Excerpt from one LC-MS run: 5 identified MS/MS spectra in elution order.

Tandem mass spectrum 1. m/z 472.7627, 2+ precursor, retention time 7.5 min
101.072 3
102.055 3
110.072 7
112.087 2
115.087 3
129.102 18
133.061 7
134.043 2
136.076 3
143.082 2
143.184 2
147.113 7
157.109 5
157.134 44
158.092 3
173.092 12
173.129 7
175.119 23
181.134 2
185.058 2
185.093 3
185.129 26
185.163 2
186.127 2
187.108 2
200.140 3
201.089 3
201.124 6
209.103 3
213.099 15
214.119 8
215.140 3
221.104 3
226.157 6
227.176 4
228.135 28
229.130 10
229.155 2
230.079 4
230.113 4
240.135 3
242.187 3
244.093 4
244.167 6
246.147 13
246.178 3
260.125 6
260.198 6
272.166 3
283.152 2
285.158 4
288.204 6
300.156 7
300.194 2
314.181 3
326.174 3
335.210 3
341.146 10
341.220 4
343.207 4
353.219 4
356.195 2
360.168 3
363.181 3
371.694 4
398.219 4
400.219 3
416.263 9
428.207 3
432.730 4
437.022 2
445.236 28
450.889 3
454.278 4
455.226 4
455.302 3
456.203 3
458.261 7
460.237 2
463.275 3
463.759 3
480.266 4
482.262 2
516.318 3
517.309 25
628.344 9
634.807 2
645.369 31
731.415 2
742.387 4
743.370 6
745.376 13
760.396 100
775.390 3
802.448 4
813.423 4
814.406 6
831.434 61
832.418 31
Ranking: {"LADQTQIR": "very high, 99%"}
Modified residues: none
Measured neutral mass: 943.511 Da
Cleavage: one end was not made by the enzyme
Residues the ladder does not order: none
Annotated peaks: y6 at 760.396, y7 at 831.434, a2 at 157.134, y5 at 645.369, b2 at 185.129, y4 at 517.309, y1 at 175.119, y3 at 416.263, y5-NH3 at 628.344, b3 at 300.156, y7-NH3 at 814.406, y6-NH3 at 743.370, y2 at 288.204, y1-H2O at 157.109, y6-H2O at 742.387, y6-H2O++ at 371.694, internal-DQ at 244.093, y7-H2O at 813.423, internal-QT at 230.113, imm(Q) at 101.072, y1-NH3 at 158.092, y5-H2O++ at 314.181, precursor-H2O++ at 463.759, imm(R-NH3) at 112.087

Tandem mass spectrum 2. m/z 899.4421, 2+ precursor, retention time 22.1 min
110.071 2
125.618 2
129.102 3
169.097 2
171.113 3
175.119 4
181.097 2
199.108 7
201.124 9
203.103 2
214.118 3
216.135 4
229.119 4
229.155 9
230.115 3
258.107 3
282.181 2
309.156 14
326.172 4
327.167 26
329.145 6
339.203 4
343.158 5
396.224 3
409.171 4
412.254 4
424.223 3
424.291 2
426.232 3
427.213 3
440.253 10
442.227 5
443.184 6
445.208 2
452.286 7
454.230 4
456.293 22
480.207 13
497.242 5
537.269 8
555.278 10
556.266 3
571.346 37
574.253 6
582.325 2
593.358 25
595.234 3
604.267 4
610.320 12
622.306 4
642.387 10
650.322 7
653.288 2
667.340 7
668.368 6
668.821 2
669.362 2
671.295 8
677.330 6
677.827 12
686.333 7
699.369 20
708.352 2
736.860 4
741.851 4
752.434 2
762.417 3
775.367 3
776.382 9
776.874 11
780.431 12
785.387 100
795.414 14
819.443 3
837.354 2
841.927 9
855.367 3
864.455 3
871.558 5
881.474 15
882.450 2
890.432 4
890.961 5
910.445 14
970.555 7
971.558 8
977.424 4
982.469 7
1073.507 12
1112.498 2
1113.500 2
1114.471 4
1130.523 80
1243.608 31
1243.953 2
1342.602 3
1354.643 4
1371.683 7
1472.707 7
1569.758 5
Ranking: {"DLPTQIGYDSDHPLAR": "very high, 99%"}
Modified residues: none
Measured neutral mass: 1796.870 Da
Cleavage: one end was not made by the enzyme
Residues the ladder does not order: S10-D11, P13-L14
Annotated peaks: y14++ at 785.387, y10 at 1130.523, y11 at 1243.608, internal-PTQ at 327.167, y5 at 593.358, y4 at 456.293, y8 at 910.445, internal-PTQ-H2O at 309.156, y7 at 795.414, y12-NH3++ at 677.827, y9 at 1073.507, b14++ at 776.874, internal-LPTQ at 440.253, b5 at 555.278, y14-H2O++ at 776.382, a2 at 201.124, y15++ at 841.927, b5-H2O at 537.269, y13 at 1472.707, internal-PT at 199.108, y12++ at 686.333, y12 at 1371.683, b6 at 668.368, y12-H2O++ at 677.330, y14 at 1569.758, b2 at 229.119, y11++ at 622.306, y1 at 175.119, b3 at 326.172, precursor-H2O++ at 890.432, y13++ at 736.860, y12-NH3 at 1354.643, internal-TQ at 230.115, internal-IG at 171.113, b4 at 427.213, b12 at 1342.602, internal-PLA at 282.181, internal-PT-H2O at 181.097, y10-NH3 at 1113.500, imm(H) at 110.071, y10-H2O at 1112.498, b7-NH3 at 708.352

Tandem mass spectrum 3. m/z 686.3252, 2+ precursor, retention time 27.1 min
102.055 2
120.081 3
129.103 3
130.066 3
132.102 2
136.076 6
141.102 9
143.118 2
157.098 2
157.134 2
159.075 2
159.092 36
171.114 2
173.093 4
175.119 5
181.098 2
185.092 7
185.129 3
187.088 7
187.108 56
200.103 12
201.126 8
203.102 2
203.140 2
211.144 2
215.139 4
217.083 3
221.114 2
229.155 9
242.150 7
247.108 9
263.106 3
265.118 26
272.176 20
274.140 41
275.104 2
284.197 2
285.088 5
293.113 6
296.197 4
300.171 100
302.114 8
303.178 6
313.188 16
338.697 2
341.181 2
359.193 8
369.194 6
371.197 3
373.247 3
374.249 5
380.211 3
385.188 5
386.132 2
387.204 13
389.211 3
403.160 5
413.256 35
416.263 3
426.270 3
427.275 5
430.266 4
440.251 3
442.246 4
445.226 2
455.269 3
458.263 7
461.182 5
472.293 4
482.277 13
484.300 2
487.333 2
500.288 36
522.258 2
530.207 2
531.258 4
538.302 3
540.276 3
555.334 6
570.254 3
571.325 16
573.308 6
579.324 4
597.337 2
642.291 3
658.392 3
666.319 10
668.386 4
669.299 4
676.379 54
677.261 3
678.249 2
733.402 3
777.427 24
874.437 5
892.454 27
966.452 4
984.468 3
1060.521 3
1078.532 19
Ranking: {"EYWDTPYIQR selected as M+1": "very high, 99%"}
Modified residues: none
Measured neutral mass: 1370.636 Da (M+1 peak)
Residues the ladder does not order: E1-Y2
Annotated peaks: y5 at 676.379, imm(W) at 159.092, y7 at 892.454, a2 at 265.118, y6 at 777.427, y8 at 1078.532, y2 at 303.178, imm(Y) at 136.076, b2 at 293.113, internal-WDT at 403.160, y1 at 175.119, y7-H2O at 874.437, b3-H2O at 461.182, y4 at 579.324, y8-NH3++ at 531.258, y3 at 416.263, y8-H2O at 1060.521, b5-H2O at 677.261, y6-H2O++ at 380.211, y5++ at 338.697, b2-H2O at 275.104, a1 at 102.055

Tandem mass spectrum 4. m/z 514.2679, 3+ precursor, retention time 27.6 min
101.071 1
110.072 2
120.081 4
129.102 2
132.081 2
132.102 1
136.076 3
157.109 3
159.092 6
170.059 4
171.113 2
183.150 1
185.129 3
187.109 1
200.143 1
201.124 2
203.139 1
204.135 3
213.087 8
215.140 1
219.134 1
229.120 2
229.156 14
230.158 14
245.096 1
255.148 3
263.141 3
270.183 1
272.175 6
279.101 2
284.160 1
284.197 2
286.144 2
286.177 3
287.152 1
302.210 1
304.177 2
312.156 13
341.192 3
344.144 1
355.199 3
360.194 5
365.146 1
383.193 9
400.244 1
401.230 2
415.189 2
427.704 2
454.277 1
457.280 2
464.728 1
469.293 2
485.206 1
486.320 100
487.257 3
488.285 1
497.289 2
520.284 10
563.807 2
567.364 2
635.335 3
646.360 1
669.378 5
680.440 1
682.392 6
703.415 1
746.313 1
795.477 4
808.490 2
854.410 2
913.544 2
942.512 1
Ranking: {"WLDSPM[Oxidation]IDIIHGK": "very high, 98%"}
Modified residues: oxidation on M6
Measured neutral mass: 1539.782 Da
Cleavage: one end was not made by the enzyme
Residues the ladder does not order: W1-D3, G12-K13
Annotated peaks: y9++ at 520.284, imm(W) at 159.092, a2 at 272.175, y6 at 682.392, y7 at 795.477, y3 at 341.192, y2 at 204.135, y1-H2O at 129.102, y5 at 567.364, y10++ at 563.807, b3 at 415.189, imm(H) at 110.072, y8 at 942.512, y9-CH4SO++ at 488.285, y4 at 454.277, y2-NH3 at 187.109, b6 at 746.313

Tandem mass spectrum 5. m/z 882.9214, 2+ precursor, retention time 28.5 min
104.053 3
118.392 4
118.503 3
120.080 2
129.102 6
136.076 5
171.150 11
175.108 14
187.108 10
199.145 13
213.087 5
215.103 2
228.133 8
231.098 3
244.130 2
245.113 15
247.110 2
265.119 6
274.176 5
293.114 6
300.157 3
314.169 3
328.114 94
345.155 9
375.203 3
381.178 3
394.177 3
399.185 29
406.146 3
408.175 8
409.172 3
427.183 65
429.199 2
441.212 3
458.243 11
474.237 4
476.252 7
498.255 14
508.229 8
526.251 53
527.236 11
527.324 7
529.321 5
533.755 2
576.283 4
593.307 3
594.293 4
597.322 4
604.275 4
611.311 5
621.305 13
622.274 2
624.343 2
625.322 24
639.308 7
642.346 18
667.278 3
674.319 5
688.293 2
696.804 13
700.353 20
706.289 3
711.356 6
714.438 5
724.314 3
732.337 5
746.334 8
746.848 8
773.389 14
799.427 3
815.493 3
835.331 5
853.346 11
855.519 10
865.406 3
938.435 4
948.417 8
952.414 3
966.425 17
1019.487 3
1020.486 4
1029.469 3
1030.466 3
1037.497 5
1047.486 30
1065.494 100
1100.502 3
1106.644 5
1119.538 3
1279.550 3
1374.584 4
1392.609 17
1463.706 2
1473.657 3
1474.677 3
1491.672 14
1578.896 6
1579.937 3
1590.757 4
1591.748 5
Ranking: {"EYMDKGELVPDDVVVG": "very high, 99%"}
Modified residues: none
Measured neutral mass: 1763.828 Da
Cleavage: one end was not made by the enzyme
Residues the ladder does not order: E1-Y2, M3-K5, G6-E7, P10-D12, V15-G16
Annotated peaks: b9 at 1065.494, internal-PDD at 328.114, internal-VPDD at 427.183, internal-PDDVV at 526.251, b9-H2O at 1047.486, internal-PDDVVV at 625.322, y7 at 700.353, b12 at 1392.609, b8 at 966.425, y2 at 175.108, b13 at 1491.672, b12++ at 696.804, b7 at 853.346, b13++ at 746.334, b8-H2O at 948.417, b2 at 293.114, a2 at 265.119, y3 at 274.176, b14 isotope at 1591.748, a9 at 1037.497, imm(Y) at 136.076, b7-H2O at 835.331, a8 at 938.435, b12-H2O at 1374.584, b14 at 1590.757, imm(M) at 104.053, b5 at 667.278, y8 at 799.427, internal-GEL at 300.157, b13-H2O at 1473.657, b6-H2O at 706.289, b3-H2O at 406.146, internal-DVV at 314.169, b12-NH3++ at 688.293, internal-DDVV at 429.199

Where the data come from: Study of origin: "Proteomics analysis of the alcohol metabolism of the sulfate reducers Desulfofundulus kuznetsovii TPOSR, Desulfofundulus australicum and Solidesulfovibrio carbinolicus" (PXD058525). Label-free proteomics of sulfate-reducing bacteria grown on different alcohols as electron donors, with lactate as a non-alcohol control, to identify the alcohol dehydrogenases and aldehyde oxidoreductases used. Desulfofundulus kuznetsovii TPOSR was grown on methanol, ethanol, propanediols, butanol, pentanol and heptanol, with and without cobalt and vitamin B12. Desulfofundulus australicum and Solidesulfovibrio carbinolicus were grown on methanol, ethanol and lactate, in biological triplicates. The sample: organism: Desulfofundulus kuznetsovii; strain: TPOSR; material: cells; genotype: wild type; treatment: electron donor: lactate (control); dose: 20 mM; time: mid-exponential phase; setting: 55 °C. The protein sample was treated with trypsin for digestion. Instrument used: Orbitrap Exploris 480. Fragmentation used: HCD.